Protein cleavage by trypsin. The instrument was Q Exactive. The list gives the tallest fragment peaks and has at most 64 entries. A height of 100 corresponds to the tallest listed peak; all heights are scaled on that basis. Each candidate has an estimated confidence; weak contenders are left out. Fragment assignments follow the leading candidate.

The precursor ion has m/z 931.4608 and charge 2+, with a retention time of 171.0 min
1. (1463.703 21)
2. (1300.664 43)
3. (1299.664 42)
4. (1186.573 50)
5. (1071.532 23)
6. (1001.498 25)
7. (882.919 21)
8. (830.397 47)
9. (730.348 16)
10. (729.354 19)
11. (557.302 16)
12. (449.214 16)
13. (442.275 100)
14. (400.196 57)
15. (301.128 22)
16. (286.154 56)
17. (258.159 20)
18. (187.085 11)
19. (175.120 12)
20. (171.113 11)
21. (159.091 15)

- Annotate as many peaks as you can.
  y4 442.275 | b3 400.196 | b2 286.154 | y11 1186.573 | y8 830.397 | y12 isotope 1300.664 | y12 1299.664 | y10 1071.532 | int(WN) 301.128 | a2 258.159 | y7 729.354 | y5 557.302 | W immonium 159.091 | y1 175.120

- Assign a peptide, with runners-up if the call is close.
  VWNYLDQLTGDDGPIR
ID confidence: high
Competing matches: n/a

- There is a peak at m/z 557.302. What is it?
  Peak at m/z 557.302, assigned y5: the last 5 residues (DGPIR), charge 1+.

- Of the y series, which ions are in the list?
  y1, y4, y5, y7, y8, y10, y11 and y12.

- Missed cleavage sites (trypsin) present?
  Zero missed sites.